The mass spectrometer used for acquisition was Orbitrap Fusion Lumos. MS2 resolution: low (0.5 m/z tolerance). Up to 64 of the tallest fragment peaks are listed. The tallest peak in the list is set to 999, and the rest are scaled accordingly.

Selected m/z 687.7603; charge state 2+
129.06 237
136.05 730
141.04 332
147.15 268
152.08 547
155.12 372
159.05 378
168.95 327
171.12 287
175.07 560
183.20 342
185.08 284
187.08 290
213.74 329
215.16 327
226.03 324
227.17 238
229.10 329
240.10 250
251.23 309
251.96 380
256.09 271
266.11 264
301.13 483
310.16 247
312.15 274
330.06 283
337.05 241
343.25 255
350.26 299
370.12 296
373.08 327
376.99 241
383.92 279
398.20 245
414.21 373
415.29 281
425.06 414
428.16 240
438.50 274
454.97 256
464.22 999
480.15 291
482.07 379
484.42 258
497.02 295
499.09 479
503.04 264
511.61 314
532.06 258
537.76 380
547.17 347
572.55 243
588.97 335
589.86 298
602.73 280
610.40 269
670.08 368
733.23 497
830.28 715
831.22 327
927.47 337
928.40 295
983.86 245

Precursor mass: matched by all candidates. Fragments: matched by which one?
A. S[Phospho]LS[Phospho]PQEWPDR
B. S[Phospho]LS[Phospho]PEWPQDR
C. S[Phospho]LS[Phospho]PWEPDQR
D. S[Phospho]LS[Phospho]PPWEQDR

D
A count of matched b and y ions gives 5 for A, 5 for B, 5 for C and 7 for D.

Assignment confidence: very strong, 99%
Peaks accounted for: 464.22 y(7)^2; 830.28 y(6); 175.07 y(1); 733.23 y(5); 159.05 immonium W; 547.17 y(4); 183.20 b(2)-98; 927.47 y(7); 831.22 y(6) isotope